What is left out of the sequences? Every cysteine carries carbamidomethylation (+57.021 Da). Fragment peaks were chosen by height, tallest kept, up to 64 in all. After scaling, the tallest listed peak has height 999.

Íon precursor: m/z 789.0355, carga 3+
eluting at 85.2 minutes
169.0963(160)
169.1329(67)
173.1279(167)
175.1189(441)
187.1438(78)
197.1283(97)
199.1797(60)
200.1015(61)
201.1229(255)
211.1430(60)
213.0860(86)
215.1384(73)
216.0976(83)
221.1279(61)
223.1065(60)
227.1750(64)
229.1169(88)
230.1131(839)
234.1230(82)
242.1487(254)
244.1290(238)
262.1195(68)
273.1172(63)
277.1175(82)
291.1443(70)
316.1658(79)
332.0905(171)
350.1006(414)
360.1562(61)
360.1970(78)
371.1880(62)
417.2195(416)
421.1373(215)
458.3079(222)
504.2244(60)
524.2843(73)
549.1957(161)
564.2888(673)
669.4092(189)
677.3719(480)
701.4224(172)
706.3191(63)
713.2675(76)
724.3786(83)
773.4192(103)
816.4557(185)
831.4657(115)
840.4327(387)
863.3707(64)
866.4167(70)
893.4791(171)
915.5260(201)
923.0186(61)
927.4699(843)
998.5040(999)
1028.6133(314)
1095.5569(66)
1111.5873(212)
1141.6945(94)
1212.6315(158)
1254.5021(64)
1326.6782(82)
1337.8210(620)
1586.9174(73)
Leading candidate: DSM[Oxidation]AQSGQAFNTLASYIFGANR
Confidence: 99%
Competing matches: n/a
Modifications: oxidation on M3 | Molecular formula: C101H153N29O35S | Theoretical neutral mass: 2364.0805 Da | Error: +1.8 ppm | Matched intensity: 52% | Backbone bonds with an ion: 14 of 21 | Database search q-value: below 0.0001 | Protein match: Uncharacterized protein (PHATRDRAFT_bd1699, B7S470) | Residues: 264-285 | Protein's organism: Phaeodactylum tricornutum | Measured neutral mass: 2364.085 Da | Order not shown by the fragments: D1-M3, S6-F10, A20-N21
Marked peaks:
169.0963(160) [?]
169.1329(67) [?]
173.1279(167) [?]
175.1189(441) [y1+]
187.1438(78) [int(TL-CO)]
197.1283(97) [int(TL-H2O)]
199.1797(60) [?]
200.1015(61) [int(AQ)]
201.1229(255) [?]
211.1430(60) [?]
213.0860(86) [?]
215.1384(73) [int(TL)]
216.0976(83) [int(QS)]
221.1279(61) [?]
223.1065(60) [?]
227.1750(64) [?]
229.1169(88) [?]
230.1131(839) [?]
234.1230(82) [int(FN-CO)]
242.1487(254) [?]
244.1290(238) [?]
262.1195(68) [int(FN)]
273.1172(63) [int(QSG)]
277.1175(82) [?]
291.1443(70) [?]
316.1658(79) [?]
332.0905(171) [b3-H2O+]
350.1006(414) [b3+]
360.1562(61) [?]
360.1970(78) [y3+]
371.1880(62) [?]
417.2195(416) [y4+]
421.1373(215) [b4+]
458.3079(222) [?]
504.2244(60) [?]
524.2843(73) [?]
549.1957(161) [b5+]
564.2888(673) [y5+]
669.4092(189) [?]
677.3719(480) [y6+]
701.4224(172) [?]
706.3191(63) [?]
713.2675(76) [?]
724.3786(83) [?]
773.4192(103) [?]
816.4557(185) [?]
831.4657(115) [?]
840.4327(387) [y7+]
863.3707(64) [?]
866.4167(70) [?]
893.4791(171) [?]
915.5260(201) [?]
923.0186(61) [?]
927.4699(843) [y8+]
998.5040(999) [y9+]
1028.6133(314) [?]
1095.5569(66) [?]
1111.5873(212) [y10+]
1141.6945(94) [?]
1212.6315(158) [y11+]
1254.5021(64) [b12+]
1326.6782(82) [y12+]
1337.8210(620) [?]
1586.9174(73) [?]

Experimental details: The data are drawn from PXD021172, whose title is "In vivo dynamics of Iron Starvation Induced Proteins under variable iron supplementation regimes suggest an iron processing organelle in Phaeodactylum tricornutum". The sample was prepared from Phaeodactylum tricornutum. The sample: material: cells. Protein cleavage by trypsin. Data were collected on Q Exactive Plus.